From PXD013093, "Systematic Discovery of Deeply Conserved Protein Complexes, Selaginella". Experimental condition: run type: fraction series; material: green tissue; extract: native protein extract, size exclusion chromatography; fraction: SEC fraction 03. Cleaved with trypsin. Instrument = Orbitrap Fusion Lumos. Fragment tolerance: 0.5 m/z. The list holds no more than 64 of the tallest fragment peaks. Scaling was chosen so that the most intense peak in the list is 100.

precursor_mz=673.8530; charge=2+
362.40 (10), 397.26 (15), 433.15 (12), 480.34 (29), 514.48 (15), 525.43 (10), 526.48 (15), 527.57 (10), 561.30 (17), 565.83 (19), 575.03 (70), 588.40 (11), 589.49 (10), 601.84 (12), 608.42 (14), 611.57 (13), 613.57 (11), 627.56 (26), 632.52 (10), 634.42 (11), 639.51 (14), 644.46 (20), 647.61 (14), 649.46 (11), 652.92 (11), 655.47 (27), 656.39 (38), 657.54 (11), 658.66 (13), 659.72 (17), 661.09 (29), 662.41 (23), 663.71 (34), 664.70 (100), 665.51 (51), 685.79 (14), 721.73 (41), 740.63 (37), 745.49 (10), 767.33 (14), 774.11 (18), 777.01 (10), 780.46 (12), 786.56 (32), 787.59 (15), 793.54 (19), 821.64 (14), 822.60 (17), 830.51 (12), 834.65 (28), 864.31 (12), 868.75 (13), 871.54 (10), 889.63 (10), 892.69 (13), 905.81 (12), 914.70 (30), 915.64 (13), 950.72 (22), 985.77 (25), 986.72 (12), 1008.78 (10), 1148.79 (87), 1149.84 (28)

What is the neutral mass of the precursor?
1345.691 Da, where the mass equals 2 times (m/z − 1.00728).

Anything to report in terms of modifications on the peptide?
None.

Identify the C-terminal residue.
It is lysine (K).

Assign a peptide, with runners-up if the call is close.
  VVYAQFLESYK - 99%

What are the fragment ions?
y3	397.26
y4	526.48
y5	639.51
y6	786.56
y7	914.70
y8	985.77
y9	1148.79
y9++	575.03
b3	362.40
b7	821.64
b8	950.72
precursor-H2O++	664.70
y6 isotope	787.59
y7 isotope	915.64
y8 isotope	986.72
y9 isotope	1149.84

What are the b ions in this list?
b3, b7 and b8.